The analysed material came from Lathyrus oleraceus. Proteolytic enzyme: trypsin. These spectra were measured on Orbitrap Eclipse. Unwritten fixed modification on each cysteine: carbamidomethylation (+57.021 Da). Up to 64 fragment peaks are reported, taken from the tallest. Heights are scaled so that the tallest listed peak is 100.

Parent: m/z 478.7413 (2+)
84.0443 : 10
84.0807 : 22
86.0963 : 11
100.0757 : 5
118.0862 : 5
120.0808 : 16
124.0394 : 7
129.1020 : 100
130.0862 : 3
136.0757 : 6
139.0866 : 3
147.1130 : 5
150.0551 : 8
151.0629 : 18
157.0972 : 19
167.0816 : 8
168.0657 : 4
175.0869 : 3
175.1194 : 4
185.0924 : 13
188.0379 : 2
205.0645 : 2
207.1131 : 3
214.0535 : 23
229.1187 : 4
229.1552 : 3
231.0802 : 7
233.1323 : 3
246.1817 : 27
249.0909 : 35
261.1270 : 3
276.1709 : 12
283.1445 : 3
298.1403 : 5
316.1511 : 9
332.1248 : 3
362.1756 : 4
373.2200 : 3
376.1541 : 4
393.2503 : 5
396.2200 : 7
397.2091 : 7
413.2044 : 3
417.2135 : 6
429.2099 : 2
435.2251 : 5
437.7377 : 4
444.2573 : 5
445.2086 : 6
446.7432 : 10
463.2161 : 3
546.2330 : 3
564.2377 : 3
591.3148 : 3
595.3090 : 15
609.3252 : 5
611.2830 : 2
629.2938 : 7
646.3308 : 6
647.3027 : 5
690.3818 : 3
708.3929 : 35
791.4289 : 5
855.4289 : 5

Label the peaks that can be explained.
118.0862 y(1); 246.1817 y(2); 393.2503 y(3); 595.3090 y(5); 708.3929 y(6); 855.4289 y(7); 249.0909 b(2); 362.1756 b(3); 564.2377 b(5); 100.0757 y(1)-H2O; 229.1552 y(2)-NH3; 690.3818 y(6)-H2O; 791.4289 y(7)-CH4SO; 185.0924 b(2)-CH4SO; 231.0802 b(2)-H2O; 413.2044 b(4)-CH4SO; 647.3027 b(6)-CH4SO; 446.7432 prec-CH4SO²⁺; 298.1403 internal LDS-H2O; 316.1511 internal LDS; 376.1541 internal M[Oxidation]LD; 463.2161 internal LDSF; 84.0807 Imm-K-NH3; 86.0963 Imm-L/I; 120.0808 Imm-F

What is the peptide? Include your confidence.
TM[Oxidation]LDSFKV
ID confidence: 99%